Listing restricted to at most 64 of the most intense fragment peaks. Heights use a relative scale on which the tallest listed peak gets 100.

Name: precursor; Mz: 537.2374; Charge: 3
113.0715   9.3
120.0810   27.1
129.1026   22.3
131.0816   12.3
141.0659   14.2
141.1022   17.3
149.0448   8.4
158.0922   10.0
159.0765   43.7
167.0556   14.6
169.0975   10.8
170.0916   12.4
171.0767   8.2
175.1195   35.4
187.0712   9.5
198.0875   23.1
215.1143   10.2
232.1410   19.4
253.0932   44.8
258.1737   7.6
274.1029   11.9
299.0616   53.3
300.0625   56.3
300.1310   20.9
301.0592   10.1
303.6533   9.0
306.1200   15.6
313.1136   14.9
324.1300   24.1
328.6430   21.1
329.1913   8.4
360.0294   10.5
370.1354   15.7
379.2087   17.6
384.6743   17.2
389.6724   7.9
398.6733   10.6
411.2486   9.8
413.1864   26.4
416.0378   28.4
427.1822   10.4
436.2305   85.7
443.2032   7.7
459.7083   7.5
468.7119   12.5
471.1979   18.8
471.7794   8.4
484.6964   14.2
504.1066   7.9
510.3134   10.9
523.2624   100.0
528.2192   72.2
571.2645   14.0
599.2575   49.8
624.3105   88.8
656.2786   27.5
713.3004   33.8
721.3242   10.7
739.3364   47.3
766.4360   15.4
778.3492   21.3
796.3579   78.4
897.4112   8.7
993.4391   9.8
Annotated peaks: y(1)+ at 175.1195 | y(2)+ at 232.1410 | y(3)+ at 379.2087 | y(4)+ at 436.2305 | y(5)+ at 523.2624 | y(6)+ at 624.3105 | y(7)+ at 739.3364 | y(8)+ at 796.3579 | y(9)+ at 897.4112 | b(2)+ at 253.0932 | b(3)+ at 324.1300 | b(4)+ at 471.1979 | b(5)+ at 528.2192 | b(6)+ at 599.2575 | b(6)++ at 300.1310 | b(7)+ at 656.2786 | b(7)++ at 328.6430 | b(8)+ at 713.3004 | y(1)-NH3+ at 158.0922 | y(2)-NH3+ at 215.1143 | y(6)-H2O++ at 303.6533 | y(7)-H2O+ at 721.3242 | y(8)-H2O+ at 778.3492 | y(10)-H2O++ at 468.7119 | y(11)-H2O+ at 993.4391 | b(3)-H2O+ at 306.1200 | b(9)-H2O++ at 398.6733 | b(10)-H2O++ at 427.1822 | b(11)-H2O++ at 484.6964 | a(4)+ at 443.2032 | a(6)+ at 571.2645 | GT-CO internal at 131.0816 | GT-H2O internal at 141.0659 | GT internal at 159.0765 | DA internal at 187.0712 | TGD internal at 274.1029 | imm(F) at 120.0810
Candidate peptides:
1. HDAFGAGGTGDTSGFGR: high, 99%
Elemental formula: C67H96N22O25
Monoisotopic mass: 1608.6917 Da
Mass error: -0.8 ppm
Source protein: NADH-quinone oxidoreductase subunit C (nuoC, Q0RRW6)
Position in protein: 41-57
Observed mass: 1608.690 Da
Residues whose order the peaks leave open: H1-D2

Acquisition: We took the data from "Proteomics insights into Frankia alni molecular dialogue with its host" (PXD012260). Taxonomy: Frankia alni ACN14a. Experimental condition: strain: ACN14a. Proteins were subjected to digestion with trypsin. MS used: Q Exactive.